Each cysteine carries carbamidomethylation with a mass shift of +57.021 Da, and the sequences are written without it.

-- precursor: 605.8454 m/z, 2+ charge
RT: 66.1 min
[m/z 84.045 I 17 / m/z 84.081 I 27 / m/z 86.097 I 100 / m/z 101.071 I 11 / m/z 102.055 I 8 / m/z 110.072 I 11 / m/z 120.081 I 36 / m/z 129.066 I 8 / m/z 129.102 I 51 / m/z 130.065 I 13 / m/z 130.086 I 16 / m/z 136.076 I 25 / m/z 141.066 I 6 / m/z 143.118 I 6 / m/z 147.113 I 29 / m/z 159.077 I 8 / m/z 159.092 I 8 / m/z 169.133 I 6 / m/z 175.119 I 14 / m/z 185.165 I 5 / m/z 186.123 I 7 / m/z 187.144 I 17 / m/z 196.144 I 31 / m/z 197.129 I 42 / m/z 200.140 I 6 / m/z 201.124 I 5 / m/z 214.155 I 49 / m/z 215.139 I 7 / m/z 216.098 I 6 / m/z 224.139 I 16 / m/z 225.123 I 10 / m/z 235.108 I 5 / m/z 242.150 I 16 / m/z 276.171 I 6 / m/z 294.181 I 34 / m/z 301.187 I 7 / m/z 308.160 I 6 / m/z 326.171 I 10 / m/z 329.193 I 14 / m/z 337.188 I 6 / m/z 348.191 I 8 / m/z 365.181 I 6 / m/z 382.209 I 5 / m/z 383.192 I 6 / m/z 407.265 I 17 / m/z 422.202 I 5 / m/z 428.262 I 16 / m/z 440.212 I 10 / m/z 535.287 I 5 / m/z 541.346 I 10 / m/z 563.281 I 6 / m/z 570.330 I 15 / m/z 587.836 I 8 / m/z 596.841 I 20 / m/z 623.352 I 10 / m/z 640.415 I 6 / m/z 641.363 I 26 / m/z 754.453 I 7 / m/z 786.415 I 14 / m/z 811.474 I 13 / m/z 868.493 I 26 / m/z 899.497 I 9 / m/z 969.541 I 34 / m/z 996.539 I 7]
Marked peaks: 84.045: Q-NH3 immonium, 84.081: K-NH3 immonium, 86.097: L/I immonium, 101.071: a1, 120.081: F immonium, 129.102: y1-H2O, 130.086: y1-NH3, 136.076: Y immonium, 141.066: internal TG-H2O, 147.113: y1, 159.077: internal TG, 187.144: internal LT-CO, 197.129: internal LT-H2O, 214.155: a2, 215.139: internal LT, 216.098: internal TGG, 224.139: b2-H2O, 225.123: b2-NH3, 235.108: internal AY, 242.150: b2, 276.171: y2-H2O, 294.181: y2, 326.171: b3-NH3, 348.191: internal IAY, 382.209: b4-H2O, 383.192: b4-NH3, 407.265: y3, 440.212: b5-NH3, 570.330: b6, 596.841: p-H2O(2+), 623.352: b7-H2O, 641.363: b7, 754.453: y6, 786.415: b8-H2O, 811.474: y7, 868.493: y8, 899.497: b9-H2O, 969.541: y9
Call: QLTGGIAYLFK - 0.99
Chemical formula: C58H91N13O15
Monoisotopic mass: 1209.6758 Da
Intensity explained: 77%
Cleavages seen: 9 of 10
Observed mass: 1209.676 Da
Order not fixed by the main ion series: Q1-L2

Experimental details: Sample: Moorella thermoacetica ATCC 39073. The proteins underwent trypsin digestion. Setup: Exactive Plus, HCD.